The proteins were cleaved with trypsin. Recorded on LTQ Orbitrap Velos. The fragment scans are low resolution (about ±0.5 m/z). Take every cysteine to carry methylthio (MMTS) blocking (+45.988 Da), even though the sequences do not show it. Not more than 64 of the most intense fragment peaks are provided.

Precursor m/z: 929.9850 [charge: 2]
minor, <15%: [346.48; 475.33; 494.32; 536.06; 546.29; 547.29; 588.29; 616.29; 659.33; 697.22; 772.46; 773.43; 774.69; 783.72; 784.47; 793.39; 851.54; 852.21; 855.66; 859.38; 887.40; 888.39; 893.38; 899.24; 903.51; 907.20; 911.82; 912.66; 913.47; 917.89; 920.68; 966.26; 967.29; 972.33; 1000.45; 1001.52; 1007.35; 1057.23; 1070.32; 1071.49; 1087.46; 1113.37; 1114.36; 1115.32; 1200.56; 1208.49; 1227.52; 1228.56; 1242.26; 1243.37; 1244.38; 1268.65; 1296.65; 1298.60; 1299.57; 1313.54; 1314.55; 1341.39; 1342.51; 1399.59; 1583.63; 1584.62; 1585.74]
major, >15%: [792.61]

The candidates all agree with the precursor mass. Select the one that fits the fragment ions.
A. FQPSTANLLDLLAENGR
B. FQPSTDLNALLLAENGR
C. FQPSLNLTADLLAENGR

A, that is, FQPSTANLLDLLAENGR.

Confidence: 99%
Interpreted peaks: 475.33 y4, 546.29 y5, 659.33 y6, 772.46 y7, 887.40 y8, 1000.45 y9, 1113.37 y10, 1227.52 y11, 1298.60 y12, 1583.63 y15, 792.61 y15++, 859.38 b8, 972.33 b9, 1087.46 b10, 1200.56 b11, 1313.54 b12, 1070.32 b10-NH3, 783.72 y15-H2O++ or y15-NH3++, 547.29 y5 iso1, 773.43 y7 iso1, 888.39 y8 iso1, 1001.52 y9 iso1, 1071.49 b10-NH3 iso1, 1114.36 y10 iso1, 1228.56 y11 iso1, 1299.57 y12 iso1, 1314.55 b12 iso1, 1584.62 y15 iso1